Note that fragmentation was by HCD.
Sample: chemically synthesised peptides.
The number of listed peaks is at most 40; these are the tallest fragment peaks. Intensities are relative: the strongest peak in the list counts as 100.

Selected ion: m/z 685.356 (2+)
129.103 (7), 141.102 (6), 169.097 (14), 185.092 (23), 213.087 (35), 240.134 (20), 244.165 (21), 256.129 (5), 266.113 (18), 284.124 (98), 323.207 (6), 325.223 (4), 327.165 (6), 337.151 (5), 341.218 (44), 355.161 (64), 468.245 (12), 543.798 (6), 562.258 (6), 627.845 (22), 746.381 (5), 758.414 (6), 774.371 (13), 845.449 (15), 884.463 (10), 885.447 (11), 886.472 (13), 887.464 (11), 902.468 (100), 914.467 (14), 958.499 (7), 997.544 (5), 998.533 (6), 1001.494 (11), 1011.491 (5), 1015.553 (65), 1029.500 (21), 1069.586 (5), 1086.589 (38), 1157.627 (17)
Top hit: DPAALGSSRSSPPK
Estimated confidence: 99%
Formula: C57H96N18O21
Matched intensity: 90%
Bond coverage: 9 of 13
Precursor neutral mass: 1368.697 Da
Order taken from the database: S8-S11, P13-K14
Peaks accounted for: 902.468 -> y(9); 284.124 -> b(3); 1015.553 -> y(10); 355.161 -> b(4); 341.218 -> y(3); 1086.589 -> y(11); 213.087 -> b(2); 185.092 -> a(2); 627.845 -> y(13)++; 1029.500 -> b(11); 244.165 -> y(2); 240.134 -> internal PAA; 266.113 -> b(3)-H2O; 1157.627 -> y(12); 845.449 -> y(8); 169.097 -> internal PA; 468.245 -> b(5); 885.447 -> y(9)-NH3; 1001.494 -> a(11); 884.463 -> y(9)-H2O; 129.103 -> y(1)-H2O; 758.414 -> y(7); 998.533 -> y(10)-NH3; 327.165 -> a(4); 141.102 -> internal PA-CO; 543.798 -> y(11)++; 323.207 -> y(3)-H2O; 1011.491 -> b(11)-H2O; 997.544 -> y(10)-H2O; 256.129 -> a(3); 337.151 -> b(4)-H2O